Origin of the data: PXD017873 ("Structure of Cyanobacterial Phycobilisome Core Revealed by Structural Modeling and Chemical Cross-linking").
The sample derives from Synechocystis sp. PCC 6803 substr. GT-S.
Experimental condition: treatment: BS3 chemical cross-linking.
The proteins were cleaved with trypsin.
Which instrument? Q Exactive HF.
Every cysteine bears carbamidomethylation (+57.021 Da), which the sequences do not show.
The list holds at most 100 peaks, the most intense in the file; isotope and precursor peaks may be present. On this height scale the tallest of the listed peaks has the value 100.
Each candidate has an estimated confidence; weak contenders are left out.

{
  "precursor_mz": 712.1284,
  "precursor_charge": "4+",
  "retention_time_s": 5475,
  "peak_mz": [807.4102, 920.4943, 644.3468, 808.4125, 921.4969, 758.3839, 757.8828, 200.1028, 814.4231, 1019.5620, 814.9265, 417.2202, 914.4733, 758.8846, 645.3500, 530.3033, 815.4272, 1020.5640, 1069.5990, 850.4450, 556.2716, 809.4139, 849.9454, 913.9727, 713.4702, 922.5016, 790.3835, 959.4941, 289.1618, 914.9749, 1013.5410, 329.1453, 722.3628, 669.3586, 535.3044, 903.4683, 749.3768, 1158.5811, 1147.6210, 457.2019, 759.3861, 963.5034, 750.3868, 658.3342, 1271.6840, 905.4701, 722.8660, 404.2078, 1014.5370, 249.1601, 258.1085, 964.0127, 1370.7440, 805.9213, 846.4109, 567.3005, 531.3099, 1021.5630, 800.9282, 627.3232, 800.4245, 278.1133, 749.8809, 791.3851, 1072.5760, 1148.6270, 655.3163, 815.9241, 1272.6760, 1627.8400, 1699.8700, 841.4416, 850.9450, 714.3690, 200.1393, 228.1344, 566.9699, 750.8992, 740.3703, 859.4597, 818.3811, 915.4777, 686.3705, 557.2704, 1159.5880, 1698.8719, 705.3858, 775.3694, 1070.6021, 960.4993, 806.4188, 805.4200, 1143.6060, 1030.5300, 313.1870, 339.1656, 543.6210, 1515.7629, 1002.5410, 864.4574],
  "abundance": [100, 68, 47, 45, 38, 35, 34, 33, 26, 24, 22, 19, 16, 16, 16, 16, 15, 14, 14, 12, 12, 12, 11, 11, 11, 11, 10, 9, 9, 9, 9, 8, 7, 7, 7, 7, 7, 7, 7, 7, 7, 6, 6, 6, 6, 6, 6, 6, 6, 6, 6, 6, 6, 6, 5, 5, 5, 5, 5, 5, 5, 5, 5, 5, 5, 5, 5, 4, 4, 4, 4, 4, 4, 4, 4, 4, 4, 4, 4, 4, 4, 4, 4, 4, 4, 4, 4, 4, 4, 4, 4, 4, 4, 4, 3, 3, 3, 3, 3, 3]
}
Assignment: AQEQVLSTRPFADALAQVLYNLQNR
Match confidence: 99%
PTMs: none
Calculated mass: 2844.4882 Da
Mass error: -1.3 ppm
Share of listed intensity explained: 83%
Cleavages seen: 17 of 24
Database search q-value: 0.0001
Taxon: Synechocystis sp.
Neutral mass: 2844.484 Da
Ion assignments: y6+ 807.4102, y7+ 920.4943, y5+ 644.3468, y6+ M+1 808.4125, y7+ M+1 921.4969, b14++ M+1 758.3839, b14++ 757.8828, b2+ 200.1028, b15++ 814.4231, y8+ 1019.5620, b15++ M+1 814.9265, y3+ 417.2202, b17++ M+1 914.4733, b14++ M+2 758.8846, y5+ M+1 645.3500, y4+ 530.3033, b15++ M+2 815.4272, y8+ M+1 1020.5640, b16++ M+1 850.4450, b5+ 556.2716, y6+ M+2 809.4139, b16++ 849.9454, b17++ 913.9727, y7+ M+2 922.5016, y6-NH3+ 790.3835, y2+ 289.1618, b17++ M+2 914.9749, b9+ 1013.5410, b3+ 329.1453, b13++ 722.3628, b6+ 669.3586, y7-NH3+ 903.4683, b14-NH3++ 749.3768, y9+ 1147.6210, b4+ 457.2019, b14++ M+3 759.3861, b18++ 963.5034, b14-NH3++ M+2 750.3868, b13++ M+1 722.8660, y6++ 404.2078, b9+ M+1 1014.5370, int(QE) 258.1085, b18++ M+1 964.0127, b15-H2O++ M+1 805.9213, y4+ M+1 531.3099, y8+ M+2 1021.5630, y5-NH3+ 627.3232, int(YN) 278.1133, b14-NH3++ M+1 749.8809, y6-NH3+ M+1 791.3851, y9+ M+1 1148.6270, b15++ M+3 815.9241, b15+ 1627.8400, b16+ M+1 1699.8700, b16++ M+2 850.9450, int(QV-CO) 200.1393, int(QV) 228.1344, y13-NH3++ 750.8992, y15-H2O++ 859.4597, b17++ M+3 915.4777, b5+ M+1 557.2704, b16+ 1698.8719, b15-H2O++ M+2 806.4188, b15-H2O++ 805.4200, int(LAQ) 313.1870, y8-NH3+ 1002.5410